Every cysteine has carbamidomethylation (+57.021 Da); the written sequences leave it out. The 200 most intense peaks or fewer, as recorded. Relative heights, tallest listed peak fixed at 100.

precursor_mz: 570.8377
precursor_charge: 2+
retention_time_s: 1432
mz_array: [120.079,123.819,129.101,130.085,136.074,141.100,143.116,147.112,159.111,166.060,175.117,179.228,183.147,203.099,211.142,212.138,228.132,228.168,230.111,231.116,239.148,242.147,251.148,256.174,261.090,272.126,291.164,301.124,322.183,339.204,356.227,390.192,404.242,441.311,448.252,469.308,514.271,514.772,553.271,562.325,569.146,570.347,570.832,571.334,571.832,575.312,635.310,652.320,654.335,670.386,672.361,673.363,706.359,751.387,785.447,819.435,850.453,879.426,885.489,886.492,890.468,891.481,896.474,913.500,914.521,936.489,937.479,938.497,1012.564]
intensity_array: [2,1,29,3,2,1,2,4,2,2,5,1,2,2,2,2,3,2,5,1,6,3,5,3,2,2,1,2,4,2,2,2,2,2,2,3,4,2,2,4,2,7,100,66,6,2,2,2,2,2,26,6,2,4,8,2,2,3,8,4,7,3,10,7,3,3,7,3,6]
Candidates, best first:
1) KVQLPGNLGSK - near certain
Mods: none
Chemical formula: C50H89N15O15
Calculated mass: 1139.6663 Da
Explained intensity: 68%
Observed mass: 1139.661 Da
Fragment assignments: y1 at 147.112, y3 at 291.164, y4 at 404.242, y6 at 575.312, y7 at 672.361, y8 at 785.447, y9 at 913.500, y10 at 1012.564, b2 at 228.168, b3 at 356.227, b4 at 469.308, y1-18 at 129.101, y1-17 at 130.085, y9-17 at 896.474, y9-18(2+) at 448.252, b2-17 at 211.142, b3-17 at 339.204, a4 at 441.311, p-17(2+) at 562.325, p(2+) at 570.832, p(2+) iso1 at 571.334, p(2+) iso2 at 571.832, y7 iso1 at 673.363

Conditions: Proteins were proteolysed with trypsin. Spectra were recorded on Orbitrap Exploris 480 using HCD fragmentation.